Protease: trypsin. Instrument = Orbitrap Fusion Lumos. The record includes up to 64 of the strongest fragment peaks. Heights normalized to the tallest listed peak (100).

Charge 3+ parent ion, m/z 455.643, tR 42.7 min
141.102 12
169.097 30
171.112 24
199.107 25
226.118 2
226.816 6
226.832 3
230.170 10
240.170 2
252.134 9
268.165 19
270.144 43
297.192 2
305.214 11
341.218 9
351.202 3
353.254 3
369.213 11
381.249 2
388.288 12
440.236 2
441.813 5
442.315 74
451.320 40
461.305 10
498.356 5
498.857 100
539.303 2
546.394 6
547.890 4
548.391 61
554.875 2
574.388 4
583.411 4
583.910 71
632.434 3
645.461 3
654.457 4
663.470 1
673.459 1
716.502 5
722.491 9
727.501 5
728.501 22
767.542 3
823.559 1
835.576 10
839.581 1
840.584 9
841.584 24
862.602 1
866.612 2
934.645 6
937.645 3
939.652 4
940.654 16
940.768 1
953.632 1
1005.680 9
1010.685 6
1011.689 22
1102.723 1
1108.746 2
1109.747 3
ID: TPAVIK[TMTpro]K[TMTpro]
Assignment confidence: 99%
Calculated monoisotopic mass: 1363.9048 Da
Matched intensity: 70%
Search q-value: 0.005
Order taken from the database: none
Peak annotations:
141.102 12 int. PA-28
169.097 30 int. PA
171.112 24 a2
199.107 25 b2
226.118 2 unknown
226.816 6 unknown
226.832 3 unknown
230.170 10 unknown
240.170 2 unknown
252.134 9 b3-18
268.165 19 int. PAV
270.144 43 b3
297.192 2 unknown
305.214 11 whole tag
341.218 9 a4
351.202 3 b4-18
353.254 3 unknown
369.213 11 b4
381.249 2 int. PAVI
388.288 12 unknown
440.236 2 unknown
441.813 5 unknown
442.315 74 y2(2+)
451.320 40 y1
461.305 10 unknown
498.356 5 unknown
498.857 100 y3(2+)
539.303 2 unknown
546.394 6 int. IK[TMTpro]
547.890 4 unknown
548.391 61 y4(2+)
554.875 2 unknown
574.388 4 unknown
583.411 4 unknown
583.910 71 y5(2+)
632.434 3 y6(2+)
645.461 3 int. VIK[TMTpro]
654.457 4 unknown
663.470 1 unknown
673.459 1 unknown
716.502 5 int. AVIK[TMTpro]
722.491 9 unknown
727.501 5 unknown
728.501 22 unknown
767.542 3 unknown
823.559 1 unknown
835.576 10 unknown
839.581 1 unknown
840.584 9 unknown
841.584 24 unknown
862.602 1 unknown
866.612 2 unknown
934.645 6 unknown
937.645 3 unknown
939.652 4 unknown
940.654 16 unknown
940.768 1 unknown
953.632 1 unknown
1005.680 9 unknown
1010.685 6 unknown
1011.689 22 unknown
1102.723 1 unknown
1108.746 2 unknown
1109.747 3 unknown